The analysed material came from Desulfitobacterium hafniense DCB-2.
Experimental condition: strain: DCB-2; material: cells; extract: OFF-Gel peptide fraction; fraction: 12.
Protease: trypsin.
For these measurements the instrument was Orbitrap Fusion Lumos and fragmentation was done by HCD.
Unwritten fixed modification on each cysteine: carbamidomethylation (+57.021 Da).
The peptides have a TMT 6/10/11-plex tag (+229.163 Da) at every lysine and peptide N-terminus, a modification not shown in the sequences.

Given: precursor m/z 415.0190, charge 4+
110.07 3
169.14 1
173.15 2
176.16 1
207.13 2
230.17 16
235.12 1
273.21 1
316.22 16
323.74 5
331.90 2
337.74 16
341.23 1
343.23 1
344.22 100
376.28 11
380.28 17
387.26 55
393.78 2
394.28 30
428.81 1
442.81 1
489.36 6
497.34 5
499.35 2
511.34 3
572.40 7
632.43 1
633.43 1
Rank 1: SKIPHM(ox)IK
Certainty: 99%
Mods: oxidation on M6; Elemental formula: C67[13C]12H136N15[15N]3O17S; Calculated monoisotopic mass: 1656.0365 Da; Backbone bonds with an ion: 6 of 7; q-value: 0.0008; Protein: FAD linked oxidase domain protein (Dhaf_4518, B8FWM1); Taxon: Desulfitobacterium hafniense; Residues the ladder does not order: S1-K2
Peaks accounted for: 394.28 [b(3)++], 230.17 [tag ion], 337.74 [b(2)++], 376.28 [y(1)], 572.40 [y(3)-CH4SO], 489.36 [y(2)], 110.07 [immonium H], 511.34 [b(5)++], 341.23 [b(5)+++], 442.81 [b(4)++]